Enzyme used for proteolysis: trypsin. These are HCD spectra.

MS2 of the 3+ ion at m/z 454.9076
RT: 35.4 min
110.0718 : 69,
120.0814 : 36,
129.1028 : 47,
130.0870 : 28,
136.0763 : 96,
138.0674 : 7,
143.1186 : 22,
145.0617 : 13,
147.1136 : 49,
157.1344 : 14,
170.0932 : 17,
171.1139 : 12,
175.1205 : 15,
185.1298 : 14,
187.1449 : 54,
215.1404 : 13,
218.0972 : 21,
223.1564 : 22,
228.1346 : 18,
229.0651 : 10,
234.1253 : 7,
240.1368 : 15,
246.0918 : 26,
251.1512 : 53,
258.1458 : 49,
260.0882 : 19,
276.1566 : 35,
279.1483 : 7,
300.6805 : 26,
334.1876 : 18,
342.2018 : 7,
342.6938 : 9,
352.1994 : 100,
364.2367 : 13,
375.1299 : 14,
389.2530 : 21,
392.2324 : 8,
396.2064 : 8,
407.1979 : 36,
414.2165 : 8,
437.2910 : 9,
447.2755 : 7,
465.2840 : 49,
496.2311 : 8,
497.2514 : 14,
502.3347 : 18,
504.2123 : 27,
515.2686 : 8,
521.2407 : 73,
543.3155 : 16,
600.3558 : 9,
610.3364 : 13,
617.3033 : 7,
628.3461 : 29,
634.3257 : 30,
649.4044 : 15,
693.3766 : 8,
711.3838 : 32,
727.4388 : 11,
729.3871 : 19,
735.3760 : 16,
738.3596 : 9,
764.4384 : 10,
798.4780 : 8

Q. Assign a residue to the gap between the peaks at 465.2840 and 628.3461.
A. Subtraction gives 163.0621, which matches the residue mass of tyrosine (Y) (163.0633).

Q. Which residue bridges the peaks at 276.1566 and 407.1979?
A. The peaks are 131.0413 apart, matching methionine (M) with residue mass 131.0405.

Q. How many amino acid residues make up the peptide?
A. 11 residues.

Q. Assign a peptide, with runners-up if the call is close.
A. TLHLYTLNMEK - 99%

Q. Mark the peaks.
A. {"y1 +K": 147.1136, "y2 +E": 276.1566, "y3 +M": 407.1979, "y4 +N": 521.2407, "y5 +L": 634.3257, "y6 +T": 735.3760, "b2 +TL": 215.1404, "b3 +H": 352.1994, "b4 +L": 465.2840, "b5 +Y": 628.3461, "y1-H2O": 129.1028, "y1-NH3": 130.0870, "y2-H2O": 258.1458, "y4-NH3": 504.2123, "y5-NH3": 617.3033, "b3-H2O": 334.1876, "b4-H2O": 447.2755, "b5-H2O": 610.3364, "b6-H2O": 711.3838, "a2": 187.1449, "a4": 437.2910, "a5": 600.3558, "int NM-CO": 218.0972, "int LH-CO": 223.1564, "int LN": 228.1346, "int NM": 246.0918, "int LH": 251.1512, "int LHL": 364.2367, "int HLY": 414.2165, "imm. H": 110.0718, "imm. Y": 136.0763}